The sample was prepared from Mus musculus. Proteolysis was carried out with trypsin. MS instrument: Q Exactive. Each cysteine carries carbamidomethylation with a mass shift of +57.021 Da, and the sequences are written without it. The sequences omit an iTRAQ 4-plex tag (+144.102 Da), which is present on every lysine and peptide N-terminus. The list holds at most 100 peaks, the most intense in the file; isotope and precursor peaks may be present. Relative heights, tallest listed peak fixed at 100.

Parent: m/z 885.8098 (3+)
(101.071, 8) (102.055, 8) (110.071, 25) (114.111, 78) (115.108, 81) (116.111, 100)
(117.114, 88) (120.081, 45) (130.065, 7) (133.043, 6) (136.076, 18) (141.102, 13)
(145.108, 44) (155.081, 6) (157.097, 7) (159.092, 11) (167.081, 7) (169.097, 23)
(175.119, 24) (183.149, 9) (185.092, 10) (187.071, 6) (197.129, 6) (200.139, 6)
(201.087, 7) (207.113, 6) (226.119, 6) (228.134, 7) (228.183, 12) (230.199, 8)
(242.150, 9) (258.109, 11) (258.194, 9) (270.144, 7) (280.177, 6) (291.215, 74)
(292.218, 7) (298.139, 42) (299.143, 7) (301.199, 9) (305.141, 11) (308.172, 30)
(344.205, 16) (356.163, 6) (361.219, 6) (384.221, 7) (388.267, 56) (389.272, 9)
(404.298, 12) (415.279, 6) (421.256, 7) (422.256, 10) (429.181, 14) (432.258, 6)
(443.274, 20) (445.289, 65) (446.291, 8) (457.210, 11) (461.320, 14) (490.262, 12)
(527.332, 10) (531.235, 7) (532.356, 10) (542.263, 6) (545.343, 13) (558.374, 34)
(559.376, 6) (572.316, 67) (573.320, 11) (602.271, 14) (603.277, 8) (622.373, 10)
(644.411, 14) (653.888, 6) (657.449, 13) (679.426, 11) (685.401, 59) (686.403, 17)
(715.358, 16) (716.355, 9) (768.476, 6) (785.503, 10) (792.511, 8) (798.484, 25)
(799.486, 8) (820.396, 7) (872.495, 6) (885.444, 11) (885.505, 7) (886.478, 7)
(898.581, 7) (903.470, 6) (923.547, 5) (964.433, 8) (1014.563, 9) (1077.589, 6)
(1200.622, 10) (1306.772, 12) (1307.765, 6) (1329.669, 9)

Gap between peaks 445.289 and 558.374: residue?
Difference 113.085, in line with leucine or isoleucine (L/I) (residue mass 113.084).

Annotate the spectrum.
116.111 tag reporter; 117.114 tag reporter; 115.108 tag reporter; 114.111 tag reporter; 291.215 y(1); 572.316 b(4); 445.289 y(3); 685.401 b(5); 388.267 y(2); 145.108 intact tag; 298.139 EPA internal; 558.374 y(4); 798.484 b(6); 443.274 b(3); 686.403 b(5) iso1; 344.205 b(2); 429.181 PAEM internal; 573.320 b(4) iso1; 785.503 y(6); 1200.622 b(10); 389.272 y(2) iso1; 1329.669 b(11); 1014.563 b(8); 102.055 Imm-E; 799.486 b(6) iso1; 101.071 Imm-Q; 446.291 y(3) iso1; 292.218 y(1) iso1; 898.581 y(7); 299.143 EPA internal iso1; 542.263 PAEMI internal; 415.279 a(3); 559.376 y(4) iso1; 768.476 y(6)-NH3

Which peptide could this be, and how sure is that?
AQVEIITDGEEPAEMIQVLGPK
Chance of being right: 99%

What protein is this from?
Macrophage-capping protein (Capg, P24452), residues 208 to 229.

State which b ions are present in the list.
b2, b3, b4, b5, b6, b8, b10 and b11.

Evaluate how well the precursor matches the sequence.
We calculate m/z 885.8100, so the error is -0.2 ppm.

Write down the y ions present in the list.
y1, y2, y3, y4, y6 and y7.